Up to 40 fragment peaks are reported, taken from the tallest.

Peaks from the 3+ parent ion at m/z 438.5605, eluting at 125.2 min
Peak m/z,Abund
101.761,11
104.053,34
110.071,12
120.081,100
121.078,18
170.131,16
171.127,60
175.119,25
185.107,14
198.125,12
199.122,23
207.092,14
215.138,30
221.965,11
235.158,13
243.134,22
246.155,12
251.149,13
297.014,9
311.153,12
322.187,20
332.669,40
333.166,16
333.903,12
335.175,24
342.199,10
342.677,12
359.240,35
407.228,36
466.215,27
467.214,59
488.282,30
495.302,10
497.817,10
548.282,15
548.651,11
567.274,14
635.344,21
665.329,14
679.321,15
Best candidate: LHAPEMFELAR - almost certain
Mods: none; Elemental formula: C59H92N16O16S; Error: -0.1 ppm; Intensity explained: 37%; Neutral mass: 1312.660 Da; Stretches of unproven order: L1-H2, P4-E5
Ion assignments:
* 104.05 = imm. M
* 110.07 = imm. H
* 120.08 = imm. F
* 175.12 = y1
* 246.16 = y2
* 251.15 = b2
* 322.19 = b3
* 359.24 = y3
* 488.28 = y4
* 548.28 = b5
* 635.34 = y5
* 679.32 = b6

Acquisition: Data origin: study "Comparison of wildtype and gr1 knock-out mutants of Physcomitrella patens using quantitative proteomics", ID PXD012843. Biological source: Physcomitrium patens. Recorded for this sample: material: protonema; treatment: low light; mixed genotypes: wild type background (plastid roGFP2 sensor line) and gr1 knockout. Protease: trypsin. Fragment spectra were generated by HCD and measured on Q Exactive.